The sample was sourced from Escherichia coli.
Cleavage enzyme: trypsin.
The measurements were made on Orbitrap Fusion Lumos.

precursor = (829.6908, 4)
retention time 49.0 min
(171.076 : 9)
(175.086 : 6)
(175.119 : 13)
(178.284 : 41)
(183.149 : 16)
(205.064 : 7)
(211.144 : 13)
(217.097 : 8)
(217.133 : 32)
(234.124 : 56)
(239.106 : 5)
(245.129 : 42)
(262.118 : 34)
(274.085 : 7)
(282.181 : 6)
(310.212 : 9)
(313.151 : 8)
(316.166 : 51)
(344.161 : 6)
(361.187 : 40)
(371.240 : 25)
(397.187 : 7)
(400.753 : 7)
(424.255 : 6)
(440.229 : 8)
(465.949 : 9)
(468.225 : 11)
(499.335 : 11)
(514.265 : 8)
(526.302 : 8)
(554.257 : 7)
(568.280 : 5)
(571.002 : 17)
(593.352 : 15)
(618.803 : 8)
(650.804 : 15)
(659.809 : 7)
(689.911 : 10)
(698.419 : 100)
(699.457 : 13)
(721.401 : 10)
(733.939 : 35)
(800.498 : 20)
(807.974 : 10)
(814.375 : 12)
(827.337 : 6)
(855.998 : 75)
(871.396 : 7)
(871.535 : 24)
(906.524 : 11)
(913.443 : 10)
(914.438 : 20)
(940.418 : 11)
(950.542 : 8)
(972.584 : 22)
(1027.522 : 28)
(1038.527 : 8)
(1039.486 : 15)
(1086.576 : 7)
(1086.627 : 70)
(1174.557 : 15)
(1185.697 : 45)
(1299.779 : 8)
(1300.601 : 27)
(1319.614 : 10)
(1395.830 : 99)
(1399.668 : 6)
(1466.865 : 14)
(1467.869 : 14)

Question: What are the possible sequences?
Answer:
* NFVLSHTDLM[+15.9949]GSVSTPFAPIVNTATSLKPVR 0.99

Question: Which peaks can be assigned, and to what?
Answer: 698.419 y13²⁺ | 1395.830 y13 | 855.998 y16²⁺ | 1086.627 y10 | 234.124 a2 | 316.166 int. PFA | 1185.697 y11 | 245.129 int. PF | 361.187 b3 | 733.939 y14²⁺ | 262.118 b2 | 217.133 int. PF-CO | 1027.522 b9 | 1300.601 b12-H2O | 371.240 y3 | 871.535 y8 | 972.584 y9 | 914.438 b8 | 800.498 y7 | 571.002 y16³⁺ | 183.149 int. PI-CO | 593.352 y11²⁺ | 1174.557 b10 | 650.804 b12-H2O²⁺ | 1467.869 y14 iso1 | 1466.865 y14 | 175.119 y1 | 211.144 int. PI | 699.457 y6 | 499.335 y4 | 906.524 y17²⁺ | 689.911 y13-NH3²⁺ | 310.212 int. PIV | 465.949 y13³⁺ | 526.302 int. PFAPI | 514.265 b9²⁺ | 400.753 y7²⁺ | 659.809 b12²⁺ | 205.064 int. M[+15.9949]G | 1399.668 b13-H2O | 424.255 int. PIVN | 282.181 int. API | 344.161 b3-NH3

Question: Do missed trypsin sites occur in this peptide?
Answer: None were missed.

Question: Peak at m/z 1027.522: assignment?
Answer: m/z 1027.522 represents b9, namely the first 9 residues (NFVLSHTDL), charge 1+.

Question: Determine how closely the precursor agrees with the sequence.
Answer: We calculate m/z 829.6906, so the error is +0.2 ppm.

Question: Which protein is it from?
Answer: Anaerobic glycerol-3-phosphate dehydrogenase subunit C (glpC, P0A997), residues 92 to 122.